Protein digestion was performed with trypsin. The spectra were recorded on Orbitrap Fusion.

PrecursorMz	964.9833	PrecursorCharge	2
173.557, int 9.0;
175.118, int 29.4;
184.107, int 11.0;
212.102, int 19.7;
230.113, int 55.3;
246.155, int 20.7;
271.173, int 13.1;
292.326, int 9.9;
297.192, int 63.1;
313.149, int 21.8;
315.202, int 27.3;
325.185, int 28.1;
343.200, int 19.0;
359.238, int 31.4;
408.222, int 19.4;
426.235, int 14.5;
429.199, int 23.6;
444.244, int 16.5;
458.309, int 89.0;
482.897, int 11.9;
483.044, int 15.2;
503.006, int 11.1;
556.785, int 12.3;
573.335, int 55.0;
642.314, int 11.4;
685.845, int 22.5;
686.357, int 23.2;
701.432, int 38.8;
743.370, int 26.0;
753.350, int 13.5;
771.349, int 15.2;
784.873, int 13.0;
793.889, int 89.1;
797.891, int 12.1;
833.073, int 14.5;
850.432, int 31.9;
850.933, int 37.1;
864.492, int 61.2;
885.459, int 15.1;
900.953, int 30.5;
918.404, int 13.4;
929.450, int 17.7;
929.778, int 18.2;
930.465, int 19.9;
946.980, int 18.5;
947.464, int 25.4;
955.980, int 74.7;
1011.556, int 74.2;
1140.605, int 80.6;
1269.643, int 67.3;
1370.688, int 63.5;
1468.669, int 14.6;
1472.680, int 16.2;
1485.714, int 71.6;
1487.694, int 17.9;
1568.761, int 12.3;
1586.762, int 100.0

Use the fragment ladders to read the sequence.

Precursor record: m/z 964.9833 | charge 2+ | neutral mass 1927.952 Da.

y ladder, read from the C-terminal end, beginning with water plus a proton (19.018):
y1 175.118: +156.100 = R
y2 246.155: +71.037 = A
y3 359.238: +113.083 = L/I
y4 458.309: +99.071 = V
y5 573.335: +115.026 = D
y6 701.432: +128.097 = K
y7 864.492: +163.060 = Y
y8 1011.556: +147.064 = F
y9 1140.605: +129.049 = E
y10 1269.643: +129.038 = E
y11 1370.688: +101.045 = T
y12 1485.714: +115.026 = D
y13 1586.762: +101.048 = T
Whole peptide (MH+) minus the last y ion: 342.20 = a mass that would fit R + W

b ladder from the N-terminus, baseline proton = 1.007:
b? 230.113: +229.106 = a mass that would fit Q + T
b? 343.200: +113.087 = L/I
b? 444.244: +101.044 = T
b? 918.404: +474.160 = a gap, left open

From these steps alone: [229.106 Da]LTDTEEFYKDVLAR. L stands for leucine or isoleucine, which have the same mass.

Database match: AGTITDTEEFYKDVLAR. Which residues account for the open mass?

The gap of 229.106 is AGT, calculated 229.106.
Calculated mass 1927.953 Da; observed 1927.952 Da.

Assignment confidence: 99%
Labelled peaks: 1586.762 y_13; 793.889 y_13++; 458.309 y_4; 1140.605 y_9; 955.980 precursor-H2O++; 1011.556 y_8; 1485.714 y_12; 1269.643 y_10; 1370.688 y_11; 864.492 y_7; 230.113 b_3; 573.335 y_5; 701.432 y_6; 850.933 y_14++ isotope; 850.432 y_14++; 359.238 y_3; 900.953 y_15++; 175.118 y_1; 325.185 b_4-H2O; 315.202 a_4; 743.370 y_12++; 685.845 y_11++; 246.155 y_2; 212.102 b_3-H2O; 343.200 b_4; 929.450 y_16++; 444.244 b_5; 771.349 b_8-H2O; 426.235 b_5-H2O; 918.404 b_9; 784.873 y_13-H2O++; 1568.761 y_13-H2O; 642.314 b_7-H2O